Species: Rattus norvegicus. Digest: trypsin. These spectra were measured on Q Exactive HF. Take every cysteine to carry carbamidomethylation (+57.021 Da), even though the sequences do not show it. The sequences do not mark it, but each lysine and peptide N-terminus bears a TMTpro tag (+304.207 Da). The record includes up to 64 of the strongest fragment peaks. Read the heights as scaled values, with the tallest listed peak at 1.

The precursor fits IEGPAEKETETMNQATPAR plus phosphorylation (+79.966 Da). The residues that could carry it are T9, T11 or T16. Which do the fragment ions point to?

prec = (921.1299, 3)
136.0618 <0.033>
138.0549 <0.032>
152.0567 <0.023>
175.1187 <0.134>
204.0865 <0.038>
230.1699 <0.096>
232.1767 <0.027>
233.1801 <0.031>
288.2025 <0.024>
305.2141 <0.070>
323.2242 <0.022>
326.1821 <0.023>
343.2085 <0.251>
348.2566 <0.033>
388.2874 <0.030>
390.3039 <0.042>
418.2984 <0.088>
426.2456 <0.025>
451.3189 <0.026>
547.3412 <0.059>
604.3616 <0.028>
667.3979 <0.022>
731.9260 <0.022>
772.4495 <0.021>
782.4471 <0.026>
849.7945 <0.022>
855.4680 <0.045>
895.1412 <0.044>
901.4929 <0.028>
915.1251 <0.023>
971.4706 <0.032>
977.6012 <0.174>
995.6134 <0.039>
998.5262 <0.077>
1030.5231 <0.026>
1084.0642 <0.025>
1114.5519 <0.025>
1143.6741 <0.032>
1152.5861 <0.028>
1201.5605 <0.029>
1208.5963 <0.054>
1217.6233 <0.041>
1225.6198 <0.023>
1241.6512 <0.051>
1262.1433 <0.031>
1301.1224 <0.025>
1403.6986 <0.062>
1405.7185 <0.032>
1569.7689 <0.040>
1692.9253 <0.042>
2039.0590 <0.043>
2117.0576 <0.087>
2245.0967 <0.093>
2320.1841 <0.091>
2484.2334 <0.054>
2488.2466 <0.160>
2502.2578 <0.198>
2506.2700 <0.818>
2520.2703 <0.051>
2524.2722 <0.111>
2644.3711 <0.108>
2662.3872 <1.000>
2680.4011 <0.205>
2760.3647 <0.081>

Compatible with b14(2+) at 1084.0642 and b13 at 2039.0590: T16. Not compatible: T11. The fragment evidence, b9(2+) at 782.4471, b10 at 1692.9253 and b13 at 2039.0590, agrees with T16 but not with T9. The residue carrying it is T16: IEGPAEKETETMNQAT[Phospho]PAR.

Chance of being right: 99%
Identified fragments: 175.1187 y1; 305.2141 intact tag; 326.1821 y3-NH3; 343.2085 y3; 390.3039 a1; 418.2984 b1; 426.2456 y4-H3PO4; 547.3412 b2; 604.3616 b3; 667.3979 b7(2+); 731.9260 b8(2+); 772.4495 b5; 782.4471 b9(2+); 901.4929 b6; 915.1251 precursor-H2O(3+); 971.4706 y9-H3PO4; 1030.5231 y16-H3PO4(2+); 1084.0642 b14(2+); 1201.5605 y11-H3PO4; 1692.9253 b10; 2039.0590 b13; 2117.0576 y17-H3PO4